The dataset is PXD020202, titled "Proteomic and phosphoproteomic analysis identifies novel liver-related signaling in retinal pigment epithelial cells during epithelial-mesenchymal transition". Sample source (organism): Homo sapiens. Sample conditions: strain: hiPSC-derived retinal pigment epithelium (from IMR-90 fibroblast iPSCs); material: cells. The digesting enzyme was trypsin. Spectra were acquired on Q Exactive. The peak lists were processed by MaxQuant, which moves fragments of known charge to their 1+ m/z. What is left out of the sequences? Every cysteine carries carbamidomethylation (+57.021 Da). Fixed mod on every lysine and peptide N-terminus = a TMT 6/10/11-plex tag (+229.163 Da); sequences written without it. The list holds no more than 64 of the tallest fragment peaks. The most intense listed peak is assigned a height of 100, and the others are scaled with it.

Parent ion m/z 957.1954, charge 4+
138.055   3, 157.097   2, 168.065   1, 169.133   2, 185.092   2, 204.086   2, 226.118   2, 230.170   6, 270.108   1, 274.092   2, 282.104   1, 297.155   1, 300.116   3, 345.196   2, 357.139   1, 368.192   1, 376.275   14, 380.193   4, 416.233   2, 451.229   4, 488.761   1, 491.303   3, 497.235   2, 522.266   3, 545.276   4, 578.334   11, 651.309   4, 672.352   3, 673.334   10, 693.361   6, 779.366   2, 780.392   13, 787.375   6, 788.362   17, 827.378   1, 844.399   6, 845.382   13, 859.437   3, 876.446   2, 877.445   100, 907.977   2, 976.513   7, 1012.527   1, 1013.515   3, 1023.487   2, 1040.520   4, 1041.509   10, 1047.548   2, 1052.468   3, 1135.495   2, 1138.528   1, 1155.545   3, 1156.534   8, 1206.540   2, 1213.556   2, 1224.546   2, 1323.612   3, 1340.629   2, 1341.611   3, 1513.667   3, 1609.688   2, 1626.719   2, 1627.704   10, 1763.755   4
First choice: N[Deamidated]AEQNGPVDGQGDNPGPQAAEQGTDTAVPSDSDK [98%]
Formula: C150[13C]8H247N43[15N]2O65
Calculated mass: 3824.7615 Da
Precursor error: -2.3 ppm
Explained intensity: 70%
Cleavages seen: 19 of 33
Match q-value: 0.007
Taxon: Homo sapiens
Residues the ladder does not order: P7-V8, G10-Q11, G12-N14, P15-G16, P17-T26
Matched peaks:
157.10 internal-PS-28
185.09 internal-PS
226.12 internal-PQ
230.17 cleaved tag
297.16 internal-PQA
300.12 internal-PSD
345.20 b_1
368.19 internal-NGPV
376.28 y_1
380.19 internal-PGPQ
416.23 b_2
451.23 internal-PGPQA
488.76 y_7^2+
491.30 y_2
497.24 internal-PVDGQ
522.27 internal-PGPQAA
545.28 b_3
578.33 y_3
673.33 b_4
693.36 y_4
780.39 y_5
787.38 b_5
827.38 b_6-17
844.40 b_6
859.44 y_6-18
877.45 y_6
976.51 y_7
1012.53 a_8
1023.49 y_18^2+
1040.52 b_8
1047.55 y_8
1138.53 b_9-17
1155.55 b_9
1340.63 b_11
1609.69 b_14-17
1626.72 b_14
1763.76 b_16-17